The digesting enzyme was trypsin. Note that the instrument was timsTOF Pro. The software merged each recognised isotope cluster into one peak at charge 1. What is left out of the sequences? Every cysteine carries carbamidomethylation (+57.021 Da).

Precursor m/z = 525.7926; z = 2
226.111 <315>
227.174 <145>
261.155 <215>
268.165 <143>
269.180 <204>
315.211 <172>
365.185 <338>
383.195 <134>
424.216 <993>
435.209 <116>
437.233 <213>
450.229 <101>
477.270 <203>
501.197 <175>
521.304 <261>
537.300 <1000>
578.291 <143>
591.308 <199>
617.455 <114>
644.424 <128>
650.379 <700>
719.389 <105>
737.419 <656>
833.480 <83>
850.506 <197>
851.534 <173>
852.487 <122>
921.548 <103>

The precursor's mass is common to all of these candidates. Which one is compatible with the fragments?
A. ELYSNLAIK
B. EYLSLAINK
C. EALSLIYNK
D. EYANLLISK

Answer: C

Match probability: 99%
Identified fragments:
227.17	int(LI)
261.16	y2
383.20	b4-H2O
424.22	y3
477.27	int(SLIY)
537.30	y4
650.38	y5
737.42	y6
833.48	y7-NH3
850.51	y7
921.55	y8